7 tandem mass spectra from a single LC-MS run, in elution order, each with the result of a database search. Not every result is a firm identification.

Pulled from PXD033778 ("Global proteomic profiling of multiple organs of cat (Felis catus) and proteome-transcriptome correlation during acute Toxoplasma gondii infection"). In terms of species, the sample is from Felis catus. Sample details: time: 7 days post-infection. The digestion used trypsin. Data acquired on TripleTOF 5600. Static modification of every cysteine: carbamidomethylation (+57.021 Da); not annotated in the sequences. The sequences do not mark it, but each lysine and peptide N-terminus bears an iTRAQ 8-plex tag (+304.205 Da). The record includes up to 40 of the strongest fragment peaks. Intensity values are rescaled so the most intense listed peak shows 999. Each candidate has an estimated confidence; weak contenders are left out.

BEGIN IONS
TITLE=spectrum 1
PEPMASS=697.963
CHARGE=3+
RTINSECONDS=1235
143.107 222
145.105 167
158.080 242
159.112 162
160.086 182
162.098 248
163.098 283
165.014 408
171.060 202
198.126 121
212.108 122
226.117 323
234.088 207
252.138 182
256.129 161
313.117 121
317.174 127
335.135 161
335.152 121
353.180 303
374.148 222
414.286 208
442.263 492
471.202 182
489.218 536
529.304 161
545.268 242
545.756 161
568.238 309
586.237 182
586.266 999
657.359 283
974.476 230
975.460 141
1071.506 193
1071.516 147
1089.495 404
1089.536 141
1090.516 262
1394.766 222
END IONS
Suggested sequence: not identified

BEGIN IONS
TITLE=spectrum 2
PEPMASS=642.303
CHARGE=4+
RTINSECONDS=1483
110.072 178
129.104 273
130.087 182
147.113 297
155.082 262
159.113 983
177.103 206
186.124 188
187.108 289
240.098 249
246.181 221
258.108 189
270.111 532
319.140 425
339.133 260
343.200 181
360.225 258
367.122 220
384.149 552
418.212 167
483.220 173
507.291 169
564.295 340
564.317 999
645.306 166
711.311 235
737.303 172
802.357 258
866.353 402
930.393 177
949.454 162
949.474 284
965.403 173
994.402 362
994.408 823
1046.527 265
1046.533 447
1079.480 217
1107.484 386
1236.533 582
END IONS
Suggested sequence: not identified

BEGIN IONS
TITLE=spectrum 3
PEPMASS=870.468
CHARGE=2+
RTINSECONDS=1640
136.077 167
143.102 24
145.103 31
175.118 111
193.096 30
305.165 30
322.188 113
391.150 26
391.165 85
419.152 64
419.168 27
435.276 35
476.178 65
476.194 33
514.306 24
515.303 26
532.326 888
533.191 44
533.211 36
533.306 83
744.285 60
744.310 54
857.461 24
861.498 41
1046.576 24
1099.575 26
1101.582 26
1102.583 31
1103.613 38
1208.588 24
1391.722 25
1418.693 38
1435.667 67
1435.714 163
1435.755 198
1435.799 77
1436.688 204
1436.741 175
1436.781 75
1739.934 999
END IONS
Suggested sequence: unassigned

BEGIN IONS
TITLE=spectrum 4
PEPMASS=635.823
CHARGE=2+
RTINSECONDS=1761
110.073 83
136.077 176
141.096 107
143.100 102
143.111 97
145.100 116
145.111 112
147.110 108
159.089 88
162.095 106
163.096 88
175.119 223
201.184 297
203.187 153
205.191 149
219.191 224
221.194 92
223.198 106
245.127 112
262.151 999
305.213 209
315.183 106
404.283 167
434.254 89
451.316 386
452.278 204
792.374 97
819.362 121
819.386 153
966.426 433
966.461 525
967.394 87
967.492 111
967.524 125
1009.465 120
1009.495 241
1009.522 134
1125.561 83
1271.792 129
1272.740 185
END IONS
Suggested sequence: FGQWADSR [40%]; another sequence or form [60%]
Fragment matches: 159.089 -> W immonium | 175.119 -> y1 | 245.127 -> y2-17 | 262.151 -> y2 | 305.213 -> intact tag | 452.278 -> b1 | 819.386 -> y7 | 1009.495 -> b6

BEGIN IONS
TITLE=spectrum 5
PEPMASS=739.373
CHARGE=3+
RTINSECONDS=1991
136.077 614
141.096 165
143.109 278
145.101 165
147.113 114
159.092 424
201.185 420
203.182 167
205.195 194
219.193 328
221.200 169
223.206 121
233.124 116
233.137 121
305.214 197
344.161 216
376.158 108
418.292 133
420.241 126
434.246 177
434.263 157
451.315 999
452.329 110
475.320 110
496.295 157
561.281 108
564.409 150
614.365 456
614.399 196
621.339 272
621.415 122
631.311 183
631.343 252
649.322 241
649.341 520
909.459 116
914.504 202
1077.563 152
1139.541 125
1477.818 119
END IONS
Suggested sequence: EGGTPYTEYGGWYK [85%]; another sequence or form [15%]
PTMs: only the fixed ones; Cleavages seen: 6 of 13; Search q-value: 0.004
Fragment matches: 136.077 -> Y immonium | 159.092 -> W immonium | 305.214 -> intact tag | 434.263 -> b1 | 451.315 -> y1 | 631.343 -> b4-18 | 649.341 -> b4 | 909.459 -> b6 | 914.504 -> y5 | 1077.563 -> y6 | 1139.541 -> b8

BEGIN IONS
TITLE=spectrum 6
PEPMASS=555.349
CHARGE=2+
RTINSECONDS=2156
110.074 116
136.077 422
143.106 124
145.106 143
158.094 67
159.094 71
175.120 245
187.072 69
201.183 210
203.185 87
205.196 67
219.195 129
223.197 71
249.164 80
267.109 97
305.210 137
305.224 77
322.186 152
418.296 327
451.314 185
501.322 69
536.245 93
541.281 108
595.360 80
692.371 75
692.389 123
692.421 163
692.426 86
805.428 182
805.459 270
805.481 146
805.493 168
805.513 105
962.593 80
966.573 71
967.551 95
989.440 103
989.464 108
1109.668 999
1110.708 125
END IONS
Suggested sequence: no peptide assigned

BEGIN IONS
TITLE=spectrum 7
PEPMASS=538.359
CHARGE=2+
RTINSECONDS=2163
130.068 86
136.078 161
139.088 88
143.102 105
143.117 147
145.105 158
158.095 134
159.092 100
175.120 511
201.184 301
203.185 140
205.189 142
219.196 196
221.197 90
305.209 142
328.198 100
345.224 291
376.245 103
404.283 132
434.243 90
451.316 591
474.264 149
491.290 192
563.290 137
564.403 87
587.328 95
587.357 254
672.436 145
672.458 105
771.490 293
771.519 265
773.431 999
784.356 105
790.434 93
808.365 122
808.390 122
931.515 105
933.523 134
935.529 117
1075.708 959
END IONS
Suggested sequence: unassigned